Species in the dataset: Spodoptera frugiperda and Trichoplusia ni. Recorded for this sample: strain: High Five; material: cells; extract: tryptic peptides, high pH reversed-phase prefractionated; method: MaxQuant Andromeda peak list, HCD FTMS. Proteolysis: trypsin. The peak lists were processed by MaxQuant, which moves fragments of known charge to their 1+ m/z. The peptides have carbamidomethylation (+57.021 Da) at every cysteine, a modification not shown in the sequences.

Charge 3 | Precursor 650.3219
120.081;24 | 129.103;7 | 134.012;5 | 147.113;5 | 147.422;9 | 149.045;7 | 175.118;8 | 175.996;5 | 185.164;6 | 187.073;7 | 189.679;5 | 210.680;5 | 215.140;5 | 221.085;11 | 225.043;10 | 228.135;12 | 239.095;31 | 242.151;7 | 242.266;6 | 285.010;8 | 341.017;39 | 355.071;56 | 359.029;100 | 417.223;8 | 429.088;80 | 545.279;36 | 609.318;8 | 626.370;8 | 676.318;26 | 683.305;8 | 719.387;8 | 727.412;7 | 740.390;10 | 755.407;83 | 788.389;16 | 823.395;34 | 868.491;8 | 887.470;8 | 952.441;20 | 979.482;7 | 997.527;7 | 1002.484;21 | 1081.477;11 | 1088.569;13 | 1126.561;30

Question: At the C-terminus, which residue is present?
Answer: Arginine (R).

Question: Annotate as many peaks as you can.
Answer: y1 +R = 175.118; y3 +NQ = 417.223; y4 +Q = 545.279; y5 +M = 676.318; y6 +F = 823.395; y7 +E = 952.441; y8 +E = 1081.477; b6 = 626.370; b7 +E = 755.407; b8 +L = 868.491; b9 +E = 997.527; b10 +E = 1126.561; b2-NH3^2+ = 120.081; a7 = 727.412

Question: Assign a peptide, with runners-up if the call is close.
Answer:
1) VRLEGAELEEFMQNQR	very high

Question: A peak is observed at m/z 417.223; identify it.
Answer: That's y3 at m/z 417.223, in other words the last 3 residues (NQR), charge 1+.

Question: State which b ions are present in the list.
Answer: b6, b7, b8, b9 and b10.